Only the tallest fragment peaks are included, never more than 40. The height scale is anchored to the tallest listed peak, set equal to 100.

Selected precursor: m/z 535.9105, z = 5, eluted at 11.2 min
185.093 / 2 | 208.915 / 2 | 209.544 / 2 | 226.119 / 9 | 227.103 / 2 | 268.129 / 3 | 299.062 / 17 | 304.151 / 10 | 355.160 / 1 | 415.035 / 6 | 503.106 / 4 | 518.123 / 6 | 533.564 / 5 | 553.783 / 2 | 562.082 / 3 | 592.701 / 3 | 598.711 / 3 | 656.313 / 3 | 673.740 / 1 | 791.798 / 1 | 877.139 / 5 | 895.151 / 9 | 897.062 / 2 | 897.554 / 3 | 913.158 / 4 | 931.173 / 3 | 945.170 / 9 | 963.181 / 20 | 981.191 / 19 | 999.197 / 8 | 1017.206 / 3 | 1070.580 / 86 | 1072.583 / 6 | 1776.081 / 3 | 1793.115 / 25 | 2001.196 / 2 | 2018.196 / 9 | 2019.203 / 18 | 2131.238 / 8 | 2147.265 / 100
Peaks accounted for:
304.151 → y3
1793.115 → b15
897.062 → b15^2
2019.203 → b17
673.740 → b17^3
2147.265 → b18
1776.081 → b15-NH3
2001.196 → b17-H2O
355.160 → internal EPQ
Assignment: SKQKKKKTKKPKEPQPEQPQPST
Assignment confidence: tentative
Neutral mass: 2674.516 Da

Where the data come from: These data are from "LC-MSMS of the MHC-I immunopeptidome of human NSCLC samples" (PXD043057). The origin of the sample is Homo sapiens. Recorded for this sample: material: lung tumor tissue; clinical group: non-small cell lung carcinoma; extract: MHC class I immunoprecipitation (W6/32), eluted peptides. Keep in mind that nobody digested this sample with a protease before measuring it. The mass spectrometer used for acquisition was orbitrap.